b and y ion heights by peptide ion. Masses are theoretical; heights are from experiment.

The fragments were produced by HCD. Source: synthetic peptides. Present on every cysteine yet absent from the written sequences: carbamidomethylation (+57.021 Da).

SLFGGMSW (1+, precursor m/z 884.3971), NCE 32
201.1234 = 28 b2
205.0972 = 40 y1
292.1292 = 100 y2
348.1918 = 9 b3
405.2133 = 4 b4
423.1697 = 9 y3
480.1911 = 24 y4
537.2126 = 7 y5
593.2752 = 11 b6
680.3073 = 6 b7
684.2810 = 17 y6

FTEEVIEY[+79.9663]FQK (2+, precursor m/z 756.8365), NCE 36
147.1128 = 28 y1
249.1234 = 49 b2
275.1714 = 24 y2
378.1660 = 15 b3
422.2398 = 43 y3
507.2086 = 24 b4
665.2695 = 67 y4
794.3121 = 72 y5
907.3961 = 100 y6
1006.4645 = 38 y7
1135.5071 = 12 y8
1264.5497 = 5 y9

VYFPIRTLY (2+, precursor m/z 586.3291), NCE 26
182.0812 = 12 y1
263.1390 = 69 b2
295.1652 = 1 y2
381.7291 = 18 y6^2
410.2074 = 11 b3
455.2633 = 44 y7^2
552.3140 = 3 y4
665.3981 = 5 y5
762.4509 = 100 y6
877.4930 = 2 b7
909.5193 = 63 y7
990.5771 = 9 b8
1072.5826 = 7 y8

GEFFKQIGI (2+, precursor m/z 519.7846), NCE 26
132.1019 = 37 y1
187.0713 = 75 b2
189.1234 = 100 y2
302.2074 = 10 y3
334.1397 = 36 b3
353.2183 = 2 y6^2
369.1845 = 4 b6^2
425.7265 = 2 b7^2
426.7525 = 90 y7^2
430.2660 = 9 y4
454.2372 = 6 b8^2
481.2082 = 9 b4
558.3610 = 76 y5
609.3031 = 8 b5
705.4294 = 83 y6
737.3617 = 37 b6
850.4457 = 60 b7
852.4978 = 72 y7
907.4672 = 39 b8

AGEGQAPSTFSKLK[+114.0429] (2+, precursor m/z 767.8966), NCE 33
129.0659 = 9 b2
258.1085 = 12 b3
261.1557 = 17 y1
315.1299 = 14 b4
374.2398 = 15 y2
443.1885 = 11 b5
502.3347 = 17 y3
511.2875 = 10 y8^2
514.2256 = 13 b6
589.3668 = 22 y4
736.4352 = 14 y5
837.4828 = 11 y6
924.5149 = 10 y7
1021.5677 = 100 y8
1092.6047 = 27 y9
1274.6376 = 2 b13
1277.6848 = 3 y11

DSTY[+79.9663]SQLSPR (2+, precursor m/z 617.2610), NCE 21
175.1190 = 3 y1
203.0663 = 7 b2
272.1717 = 54 y2
304.1139 = 5 b3
359.2037 = 100 y3
472.2878 = 24 y4
516.2315 = 85 y8^2
547.1436 = 16 b4
559.7476 = 12 y9^2
600.3464 = 13 y5
634.1756 = 4 b5
687.3784 = 45 y6
762.2342 = 10 b6
875.3182 = 40 b7
930.4081 = 35 y7
962.3503 = 15 b8
1031.4558 = 11 y8

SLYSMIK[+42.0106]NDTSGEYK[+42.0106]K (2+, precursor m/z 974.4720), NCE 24
147.1128 = 15 y1
201.1234 = 11 b2
317.2183 = 21 y2
364.1867 = 12 b3
451.2187 = 14 b4
480.2816 = 26 y3
582.2592 = 18 b5
609.3243 = 4 y4
627.3041 = 4 y10^2
666.3457 = 21 y5
683.8461 = 9 y11^2
695.3433 = 19 b6
749.3663 = 8 y12^2
753.3777 = 18 y6
792.8823 = 20 y13^2
854.4254 = 18 y7
865.4488 = 21 b7
874.4140 = 39 y14^2
969.4524 = 27 y8
1083.4952 = 83 y9
1094.5187 = 2 b9
1195.5664 = 4 b10
1253.6008 = 100 y10
1366.6849 = 47 y11
1468.6625 = 6 b13
1497.7253 = 18 y12
1584.7574 = 22 y13
1631.7257 = 4 b14
1801.8313 = 3 b15

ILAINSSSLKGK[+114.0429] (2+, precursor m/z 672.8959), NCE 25
227.1754 = 60 b2
261.1557 = 13 y1
298.2125 = 70 b3
318.1772 = 17 y2
411.2966 = 14 b4
446.2722 = 17 y3
467.7513 = 8 y8^2
524.2933 = 5 y9^2
559.3562 = 11 y4
559.8118 = 24 y10^2
616.3539 = 18 y11^2
646.3882 = 18 y5
733.4203 = 29 y6
820.4523 = 44 y7
934.4952 = 100 y8
1047.5793 = 44 y9
1118.6165 = 58 y10

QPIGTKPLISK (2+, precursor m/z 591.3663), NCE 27
147.1128 = 30 y1
234.1448 = 100 y2
347.2289 = 10 y3
422.2686 = 20 y8^2
478.8106 = 30 y9^2
518.3135 = 20 b10^2
527.3370 = 20 y10^2
557.3657 = 40 y5
685.4607 = 20 y6
843.5298 = 30 y8
956.6139 = 40 y9

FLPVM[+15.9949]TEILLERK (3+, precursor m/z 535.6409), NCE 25
261.1598 = 11 b2
303.2139 = 1 y2
545.3406 = 2 y4
574.8208 = 3 y9^2
624.3550 = 3 y10^2
658.4246 = 2 y5
672.8814 = 100 y11^2
729.4235 = 1 y12^2